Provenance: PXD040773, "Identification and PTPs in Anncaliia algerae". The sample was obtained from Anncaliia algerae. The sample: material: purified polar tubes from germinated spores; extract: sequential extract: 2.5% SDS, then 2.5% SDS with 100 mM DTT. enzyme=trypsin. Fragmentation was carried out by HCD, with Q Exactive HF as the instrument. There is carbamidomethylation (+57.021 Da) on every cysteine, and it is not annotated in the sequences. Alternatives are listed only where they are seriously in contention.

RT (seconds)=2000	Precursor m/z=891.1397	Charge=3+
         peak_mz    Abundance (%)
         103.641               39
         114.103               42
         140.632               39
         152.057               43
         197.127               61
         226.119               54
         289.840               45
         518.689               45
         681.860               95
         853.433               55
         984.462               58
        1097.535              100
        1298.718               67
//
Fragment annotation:
y12 2+: 681.860
b8: 853.433
b9 +M: 984.462
b10 +I: 1097.535
y12-CH4SO: 1298.718
int. VP: 197.127
int. PQ: 226.119
Top candidate: VVNTHSNTMIIVPQM(+15.99)VGNIIGVYR
Confidence: tentative
Lower-ranked matches: none found
Neutral mass: 2670.397 Da